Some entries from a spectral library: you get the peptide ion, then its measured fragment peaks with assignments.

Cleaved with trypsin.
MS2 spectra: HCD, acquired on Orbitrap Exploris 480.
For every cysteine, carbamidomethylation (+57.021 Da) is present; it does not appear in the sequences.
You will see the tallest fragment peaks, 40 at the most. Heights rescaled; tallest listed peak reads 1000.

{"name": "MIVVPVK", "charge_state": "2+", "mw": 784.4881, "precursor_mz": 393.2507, "mz": [104.053,120.081,129.102,130.086,136.076,147.113,157.133,159.092,169.133,170.060,172.115,175.119,185.128,185.164,197.128,213.160,217.137,245.132,246.181,261.155,272.176,274.186,286.150,287.161,293.160,296.195,300.171,301.674,303.178,343.234,416.261,442.303,541.372,573.317,585.312,601.366,602.341,654.454,715.424,817.454], "h": [358,122,107,58,94,191,654,330,79,55,250,123,161,59,105,52,894,147,33,32,85,43,49,71,290,36,40,66,123,776,359,124,378,64,47,37,1000,169,39,45], "annotation": ["imm. M","","y(1)-H2O","y(1)-NH3","","y(1)","","","VP-CO internal","","","","","IV-CO internal","VP internal","IV internal","a(2)","b(2)","y(2)","","","","","","","VVP internal","","","","y(3)","","y(4)","y(5)","","","","","y(6)","",""]}
How sure: 99%